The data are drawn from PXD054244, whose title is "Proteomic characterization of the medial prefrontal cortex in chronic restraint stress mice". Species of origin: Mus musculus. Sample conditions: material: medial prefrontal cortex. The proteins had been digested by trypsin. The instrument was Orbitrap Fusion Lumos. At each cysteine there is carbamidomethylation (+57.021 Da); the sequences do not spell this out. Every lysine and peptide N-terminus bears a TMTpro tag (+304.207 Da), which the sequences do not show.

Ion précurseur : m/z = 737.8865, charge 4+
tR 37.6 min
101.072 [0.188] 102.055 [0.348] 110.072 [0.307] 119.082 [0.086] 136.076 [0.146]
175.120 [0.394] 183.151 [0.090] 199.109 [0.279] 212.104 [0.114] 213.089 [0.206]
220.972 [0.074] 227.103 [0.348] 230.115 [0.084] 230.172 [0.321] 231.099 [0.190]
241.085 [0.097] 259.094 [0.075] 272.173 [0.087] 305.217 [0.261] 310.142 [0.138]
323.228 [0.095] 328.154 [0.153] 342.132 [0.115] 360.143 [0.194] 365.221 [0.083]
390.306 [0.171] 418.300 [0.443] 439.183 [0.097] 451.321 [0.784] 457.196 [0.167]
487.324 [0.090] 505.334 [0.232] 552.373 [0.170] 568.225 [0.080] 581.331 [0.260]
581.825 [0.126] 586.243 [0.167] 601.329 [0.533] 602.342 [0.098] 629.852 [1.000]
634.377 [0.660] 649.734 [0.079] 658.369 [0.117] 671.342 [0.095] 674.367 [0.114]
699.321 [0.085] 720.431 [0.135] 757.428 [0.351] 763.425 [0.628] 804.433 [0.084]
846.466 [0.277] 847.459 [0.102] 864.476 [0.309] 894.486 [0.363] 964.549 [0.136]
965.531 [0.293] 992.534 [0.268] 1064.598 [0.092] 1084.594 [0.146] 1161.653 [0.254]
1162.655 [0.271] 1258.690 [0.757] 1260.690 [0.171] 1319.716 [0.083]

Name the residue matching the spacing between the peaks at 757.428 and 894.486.
The distance between the peaks is 137.058, which fits the residue mass of histidine (H), 137.059.

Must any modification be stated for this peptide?
No modifications to list.

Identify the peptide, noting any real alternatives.
ISEETQPETEELPPVAHGVPITDR (confidence 0.99)

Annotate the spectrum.
Imm-Q = 101.072; Imm-E = 102.055; Imm-H = 110.072; y_1 = 175.120; PE-CO internal = 199.109; TQ-H2O internal = 212.104; ET-H2O internal = 213.089; PE internal = 227.103; TQ internal = 230.115; ET internal = 231.099; EE-H2O internal = 241.085; EE internal = 259.094; tag ion = 305.217; PET-H2O internal = 310.142; PET internal = 328.154; EET-H2O internal = 342.132; EET internal = 360.143; PPVA internal = 365.221; a_1 = 390.306; b_1 = 418.300; PETE internal = 457.196; b_2-H2O = 487.324; b_2 = 505.334; y_11++ = 581.331; PETEE internal = 586.243; y_5 = 601.329; y_12++ = 629.852; b_3 = 634.377; PETEEL internal = 699.321; y_7 = 757.428; b_4 = 763.425; b_5-H2O = 846.466; b_5 = 864.476; y_8 = 894.486; y_9 = 965.531; b_6 = 992.534; y_10 = 1064.598; y_11 = 1161.653; y_11 M+1 = 1162.655; y_12 = 1258.690

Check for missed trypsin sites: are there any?
Missed cleavages: none.

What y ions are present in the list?
y1, y5, y7, y8, y9, y10, y11 and y12.